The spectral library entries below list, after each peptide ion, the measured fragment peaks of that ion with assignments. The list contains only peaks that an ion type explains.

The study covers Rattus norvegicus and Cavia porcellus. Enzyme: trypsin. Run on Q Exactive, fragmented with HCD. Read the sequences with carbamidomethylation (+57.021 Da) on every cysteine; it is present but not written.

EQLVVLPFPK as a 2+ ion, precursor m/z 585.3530
84.045 16 Imm-E-H2O
84.081 12 Imm-K-NH3
86.097 100 Imm-L/I
101.072 5 Imm-Q
102.056 11 a1
120.081 26 Imm-F
129.103 19 y1-H2O
130.087 7 y1-NH3
147.113 11 y1
171.150 2 VV-CO internal
183.150 4 LP-CO internal
185.165 9 LV-CO internal
199.145 3 VV internal
211.145 4 LP internal
213.160 10 LV internal
217.135 8 PF-CO internal
226.156 9 y2-H2O
240.099 24 b2-H2O
241.081 4 b2-NH3
242.151 3 QL internal
244.166 47 y2
245.130 6 PF internal
258.109 13 b2
310.214 3 VLP internal
312.229 5 LVV internal
353.183 13 b3-H2O
371.193 5 b3
391.238 3 y3
488.288 17 y4
601.375 5 y5
700.442 4 y6
Reliability: 0.99